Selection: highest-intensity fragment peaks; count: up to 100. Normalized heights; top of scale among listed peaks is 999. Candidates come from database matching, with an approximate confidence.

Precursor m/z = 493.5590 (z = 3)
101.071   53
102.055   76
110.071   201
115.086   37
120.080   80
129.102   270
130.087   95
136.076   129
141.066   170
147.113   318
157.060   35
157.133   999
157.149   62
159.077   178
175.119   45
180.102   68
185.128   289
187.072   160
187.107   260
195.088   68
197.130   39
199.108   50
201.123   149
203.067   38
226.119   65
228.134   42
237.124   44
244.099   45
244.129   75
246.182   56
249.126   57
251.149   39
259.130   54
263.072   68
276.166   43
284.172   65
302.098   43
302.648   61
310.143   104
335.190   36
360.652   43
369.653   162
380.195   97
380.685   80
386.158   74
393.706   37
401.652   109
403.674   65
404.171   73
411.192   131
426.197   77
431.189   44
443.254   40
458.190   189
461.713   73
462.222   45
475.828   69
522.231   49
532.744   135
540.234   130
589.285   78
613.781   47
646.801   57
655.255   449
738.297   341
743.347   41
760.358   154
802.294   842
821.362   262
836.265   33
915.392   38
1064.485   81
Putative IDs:
#1 ADDLGK(cm)GGNEESTK | tentative, 40%
#2 none of these | tentative, 60%
Measured neutral mass: 1477.655 Da
Fragment ions: y1 +K at 147.113, y3 +ST at 335.190, y8 at 821.362, y10 +GK(cm) at 1064.485, y10^2 at 532.744, y11^2 +L at 589.285, y12^2 +D at 646.801, b2 +AD at 187.072, b3 +D at 302.098, y1-18 at 129.102, y1-17 at 130.087, a2 at 159.077, imm E at 102.055

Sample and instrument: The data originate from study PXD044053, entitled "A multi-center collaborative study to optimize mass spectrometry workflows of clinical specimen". Sample organism: Homo sapiens. Digestion of the proteins employed trypsin. Fragmentation was done with HCD.